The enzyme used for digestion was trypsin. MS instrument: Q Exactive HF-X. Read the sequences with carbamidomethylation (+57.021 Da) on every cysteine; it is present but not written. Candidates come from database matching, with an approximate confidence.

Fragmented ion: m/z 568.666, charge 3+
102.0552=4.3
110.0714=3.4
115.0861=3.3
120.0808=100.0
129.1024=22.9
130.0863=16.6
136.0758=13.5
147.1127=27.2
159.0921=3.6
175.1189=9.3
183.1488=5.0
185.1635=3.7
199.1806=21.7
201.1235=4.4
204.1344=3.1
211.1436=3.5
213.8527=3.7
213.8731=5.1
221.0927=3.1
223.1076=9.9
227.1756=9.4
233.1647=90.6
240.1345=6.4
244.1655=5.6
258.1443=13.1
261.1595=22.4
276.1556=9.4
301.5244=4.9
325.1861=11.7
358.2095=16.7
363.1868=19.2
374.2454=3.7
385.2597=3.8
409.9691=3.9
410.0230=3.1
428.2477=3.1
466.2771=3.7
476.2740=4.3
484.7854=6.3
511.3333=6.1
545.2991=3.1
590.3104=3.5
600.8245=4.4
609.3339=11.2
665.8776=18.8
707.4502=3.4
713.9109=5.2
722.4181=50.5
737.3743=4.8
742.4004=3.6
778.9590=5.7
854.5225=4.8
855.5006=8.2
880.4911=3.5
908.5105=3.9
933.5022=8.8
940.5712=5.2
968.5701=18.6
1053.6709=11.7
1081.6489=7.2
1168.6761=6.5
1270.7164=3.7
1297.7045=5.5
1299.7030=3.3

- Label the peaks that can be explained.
  147.11: y(1)+ +K; 276.16: y(2)+ +E; 363.19: y(3)+ +S; 476.27: y(4)+ +I; 590.31: y(5)+ +N; 737.37: y(6)+ +F; 933.50: y(8)+ +PV; 545.30: y(9)++ +R; 609.33: y(10)++ +Q; 665.88: y(11)++ +I; 722.42: y(12)++ +L; 778.96: y(13)++ +I; 261.16: b(2)+ +FI; 374.25: b(3)+ +L; 129.10: y(1)-H2O+; 130.09: y(1)-NH3+; 258.14: y(2)-H2O+; 600.82: y(10)-NH3++; 713.91: y(12)-NH3++; 233.16: a(2)+; 199.18: internal IL-CO; 201.12: internal IS; 227.18: internal IL; 511.33: internal LIQR; 102.06: Imm-E; 120.08: Imm-F

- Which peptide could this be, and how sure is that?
  FILIQRPVFNISEK, 0.99

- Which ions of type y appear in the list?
  y1, y2, y3, y4, y5, y6, y8, y9, y10, y11, y12 and y13.